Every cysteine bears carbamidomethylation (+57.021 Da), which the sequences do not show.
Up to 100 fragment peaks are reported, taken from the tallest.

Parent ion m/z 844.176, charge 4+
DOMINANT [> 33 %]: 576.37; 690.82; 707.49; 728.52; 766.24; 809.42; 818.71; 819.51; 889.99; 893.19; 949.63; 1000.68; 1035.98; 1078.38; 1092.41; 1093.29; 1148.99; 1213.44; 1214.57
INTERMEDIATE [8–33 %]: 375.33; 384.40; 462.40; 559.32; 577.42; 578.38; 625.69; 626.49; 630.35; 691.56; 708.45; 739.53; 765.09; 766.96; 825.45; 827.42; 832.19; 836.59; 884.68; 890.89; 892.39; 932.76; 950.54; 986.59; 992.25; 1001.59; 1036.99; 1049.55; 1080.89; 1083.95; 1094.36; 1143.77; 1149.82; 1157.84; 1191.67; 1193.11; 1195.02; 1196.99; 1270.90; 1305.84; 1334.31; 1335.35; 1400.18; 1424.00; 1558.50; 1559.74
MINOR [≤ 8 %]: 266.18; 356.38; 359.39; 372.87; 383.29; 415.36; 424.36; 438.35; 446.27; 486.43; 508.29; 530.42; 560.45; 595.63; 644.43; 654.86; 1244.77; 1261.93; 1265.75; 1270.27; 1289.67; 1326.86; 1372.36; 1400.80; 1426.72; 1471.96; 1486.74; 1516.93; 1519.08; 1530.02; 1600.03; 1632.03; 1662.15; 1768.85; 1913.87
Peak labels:
* 809.42 = b22+++
* 1213.44 = b22++
* 1092.41 = b20++
* 1035.98 = b19++
* 766.24 = b21+++
* 690.82 = b19+++
* 707.49 = y6+
* 728.52 = b20+++
* 1078.38 = y9+
* 889.99 = b24+++
* 949.63 = y8+
* 1148.99 = b21++
* 576.37 = y5+
* 708.45 = y6+ 13C
* 836.59 = y7+
* 1334.31 = b24++
* 892.39 = b16++ or b8-NH3+
* 1191.67 = y10+
* 462.40 = y4+
* 950.54 = y8+ 13C
* 375.33 = y3+
* 559.32 = y5-NH3+
* 384.40 = b3+
* 1400.18 = b25++
* 560.45 = y5-NH3+ 13C
* 356.38 = a3+
Suggested sequence: [Carbamyl]-IVKPNGEKPDEFESGISQALLELEMNSDLK - doubtful; else IVK[Carbamyl]PNGEKPDEFESGISQALLELEMNSDLK - doubtful
Positional isomers that this scan does not fully resolve.

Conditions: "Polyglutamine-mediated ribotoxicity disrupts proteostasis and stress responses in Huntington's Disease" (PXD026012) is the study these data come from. Organisms in this study: Homo sapiens and Mus musculus. Sample conditions: method: CID, ion trap MS/MS peak list (MaxQuant). Digestion was done with trypsin. Fragment masses are of low resolution, good to about 0.5 m/z.